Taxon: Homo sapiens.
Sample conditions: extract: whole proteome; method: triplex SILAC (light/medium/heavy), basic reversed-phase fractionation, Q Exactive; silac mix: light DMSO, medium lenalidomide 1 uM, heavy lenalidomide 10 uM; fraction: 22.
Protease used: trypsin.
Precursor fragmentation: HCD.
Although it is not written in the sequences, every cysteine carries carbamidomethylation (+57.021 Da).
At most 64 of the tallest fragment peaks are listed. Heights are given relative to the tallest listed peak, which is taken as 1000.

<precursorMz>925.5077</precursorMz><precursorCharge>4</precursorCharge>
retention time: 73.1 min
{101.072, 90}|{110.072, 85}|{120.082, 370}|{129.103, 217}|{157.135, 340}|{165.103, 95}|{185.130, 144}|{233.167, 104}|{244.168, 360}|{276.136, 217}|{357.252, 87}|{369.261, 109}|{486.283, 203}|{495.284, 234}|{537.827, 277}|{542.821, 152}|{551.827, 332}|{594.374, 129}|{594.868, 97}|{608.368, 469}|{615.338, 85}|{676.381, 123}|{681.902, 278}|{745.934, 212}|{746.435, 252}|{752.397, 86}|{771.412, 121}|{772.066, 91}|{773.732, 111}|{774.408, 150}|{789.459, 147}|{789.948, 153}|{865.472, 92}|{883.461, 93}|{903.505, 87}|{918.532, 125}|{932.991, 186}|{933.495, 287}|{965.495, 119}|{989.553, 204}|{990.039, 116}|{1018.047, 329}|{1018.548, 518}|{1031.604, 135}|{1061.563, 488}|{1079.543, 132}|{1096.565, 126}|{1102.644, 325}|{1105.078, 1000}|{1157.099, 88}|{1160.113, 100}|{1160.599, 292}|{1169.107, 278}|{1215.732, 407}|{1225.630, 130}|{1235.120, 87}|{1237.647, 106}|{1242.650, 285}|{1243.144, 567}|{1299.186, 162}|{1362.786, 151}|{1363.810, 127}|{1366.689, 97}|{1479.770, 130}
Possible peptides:
* AIKGPHLANSILFQSSGLTNGIIEEKDIHEELPK (confident, 99%)
Monoisotopic mass: 3697.9679 Da
Matched intensity: 77%
Bond coverage: 16 of 33
Source protein: Guanine nucleotide-binding protein-like 3 (GNL3, Q9BVP2)
Observed mass: 3698.002 Da
Stretches of unproven order: A1-I2, K3-S10, G17-L18, T19-I22, E25-I28, P33-K34
Annotation: 244.17 = y2, 357.25 = y3, 615.34 = y5, 752.40 = y6, 1237.65 = y10, 1366.69 = y11, 1479.77 = y12, 932.99 = y16++, 1018.05 = y18++, 1061.56 = y19++, 1105.08 = y20++, 1169.11 = y21++, 1242.65 = y22++, 1299.19 = y23++, 185.13 = b2, 989.55 = b10, 495.28 = b10++, 1102.64 = b11, 551.83 = b11++, 1215.73 = b12, 608.37 = b12++, 1362.79 = b13, 681.90 = b13++, 745.93 = b14++, 129.10 = y1-H2O, 1096.57 = y20-NH3++, 1160.11 = y21-H2O++, 1160.60 = y21-NH3++, 486.28 = b10-H2O++, 542.82 = b11-H2O++, 157.14 = a2, 276.14 = internal-FQ, 101.07 = immonium Q, 110.07 = immonium H, 120.08 = immonium F, 746.44 = b14++ isotope, 933.50 = y16++ isotope, 1018.55 = y18++ isotope, 1243.14 = y22++ isotope